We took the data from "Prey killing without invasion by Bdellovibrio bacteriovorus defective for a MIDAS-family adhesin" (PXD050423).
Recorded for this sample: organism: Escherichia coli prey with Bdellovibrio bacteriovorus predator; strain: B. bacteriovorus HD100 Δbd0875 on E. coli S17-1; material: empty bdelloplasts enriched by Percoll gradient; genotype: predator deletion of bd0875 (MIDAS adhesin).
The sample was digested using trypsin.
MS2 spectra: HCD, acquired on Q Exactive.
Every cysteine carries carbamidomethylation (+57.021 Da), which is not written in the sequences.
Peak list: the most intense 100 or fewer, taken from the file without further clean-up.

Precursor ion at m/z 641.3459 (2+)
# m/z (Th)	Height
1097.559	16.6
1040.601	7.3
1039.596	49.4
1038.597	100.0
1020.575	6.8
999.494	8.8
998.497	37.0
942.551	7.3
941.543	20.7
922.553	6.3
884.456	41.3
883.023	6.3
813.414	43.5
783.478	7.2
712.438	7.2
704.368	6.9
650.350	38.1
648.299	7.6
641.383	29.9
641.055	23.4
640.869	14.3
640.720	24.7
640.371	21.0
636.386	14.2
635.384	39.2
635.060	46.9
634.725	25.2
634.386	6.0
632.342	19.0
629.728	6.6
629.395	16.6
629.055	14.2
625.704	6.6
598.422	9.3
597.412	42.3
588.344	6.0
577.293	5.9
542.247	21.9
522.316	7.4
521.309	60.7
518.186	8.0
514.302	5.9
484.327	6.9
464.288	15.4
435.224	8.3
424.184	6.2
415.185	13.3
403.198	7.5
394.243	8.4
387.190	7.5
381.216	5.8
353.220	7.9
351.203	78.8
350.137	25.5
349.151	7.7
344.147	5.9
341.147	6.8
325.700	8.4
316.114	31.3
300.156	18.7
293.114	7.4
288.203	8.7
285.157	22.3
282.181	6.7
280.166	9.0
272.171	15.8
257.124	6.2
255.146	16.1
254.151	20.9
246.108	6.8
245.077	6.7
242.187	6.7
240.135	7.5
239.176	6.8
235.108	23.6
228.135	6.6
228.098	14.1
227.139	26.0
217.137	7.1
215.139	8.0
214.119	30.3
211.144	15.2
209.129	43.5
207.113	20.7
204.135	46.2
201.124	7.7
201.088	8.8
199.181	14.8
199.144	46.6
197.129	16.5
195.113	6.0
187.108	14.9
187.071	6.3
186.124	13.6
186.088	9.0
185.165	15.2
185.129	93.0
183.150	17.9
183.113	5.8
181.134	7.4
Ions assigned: 204.135 (y2 +GK), 351.203 (y3 +F), 464.288 (y4 +L), 521.309 (y5 +G), 650.350 (y6 +E), 813.414 (y7 +Y), 884.456 (y8 +A), 998.497 (y9 +N), 1097.559 (y10 +V), 185.129 (b2 +AL), 632.342 (b6), 186.124 (y2-H2O), 187.108 (y2-NH3), 381.216 (b4-NH3), 285.157 (int VNA), 300.156 (int EGL), 349.151 (int NAY), 350.137 (int YEG), 522.316 (y5 isotope), 999.494 (y9 isotope)
Candidate peptides:
  ALVNAYEGLFGK, probability 0.99
Theoretical neutral mass: 1280.6765 Da
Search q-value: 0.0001